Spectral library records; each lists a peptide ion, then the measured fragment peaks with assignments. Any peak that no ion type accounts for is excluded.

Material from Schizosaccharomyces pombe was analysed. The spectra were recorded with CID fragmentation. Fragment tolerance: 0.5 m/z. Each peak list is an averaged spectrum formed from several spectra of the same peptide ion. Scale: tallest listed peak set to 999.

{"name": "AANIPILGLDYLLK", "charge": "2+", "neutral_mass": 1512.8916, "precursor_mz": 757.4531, "msms": [[1144.70, 999, "y10"], [1145.70, 264, "y10 iso1"], [821.40, 158, "y7"], [370.20, 117, "b4"], [693.40, 88, "b7"], [721.90, 86, "y13(2+)"], [342.10, 85, "a4"], [747.30, 65, "y6-NH3"], [676.50, 36, "b7-NH3"], [651.20, 33, "y5"], [257.10, 31, "b3"], [822.60, 30, "y7 iso1"], [1367.70, 30, "b13"], [573.00, 29, "y10(2+)"], [629.30, 29, "y11(2+)"], [863.40, 28, "b9"], [978.40, 27, "b10"], [1047.70, 26, "y9"], [694.50, 23, "b7 iso1"], [536.40, 22, "y4"], [580.40, 22, "b6"], [864.30, 19, "b9 iso1"], [1368.50, 16, "b13 iso1"]]}
How sure: near certain, 99%

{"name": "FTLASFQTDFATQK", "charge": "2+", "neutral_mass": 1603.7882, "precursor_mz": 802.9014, "msms": [[1172.50, 999, "y10"], [794.00, 602, "parent-H2O(2+)"], [1085.50, 574, "y9"], [938.60, 460, "y8"], [1243.70, 350, "y11"], [777.40, 302, "b7-H2O"], [709.40, 287, "y6"], [679.00, 271, "y12(2+)"], [594.40, 252, "y5"], [376.20, 235, "y3"], [649.40, 219, "b6-H2O"], [447.30, 216, "y4"], [1173.60, 199, "y10 iso1"], [1229.70, 197, "b11"], [921.40, 152, "y8-NH3"], [667.50, 138, "b6"], [1458.90, 133, "b13"], [1154.50, 132, "y10-H2O"], [993.50, 123, "b9-H2O"], [1158.40, 115, "b10"], [1140.50, 112, "b10-H2O"], [1086.60, 108, "y9 iso1"], [939.40, 107, "y8 iso1"], [878.40, 106, "b8-H2O"], [778.50, 105, "b7-H2O iso1"], [344.20, 105, "b3-H2O"]]}
How sure: near certain, 99%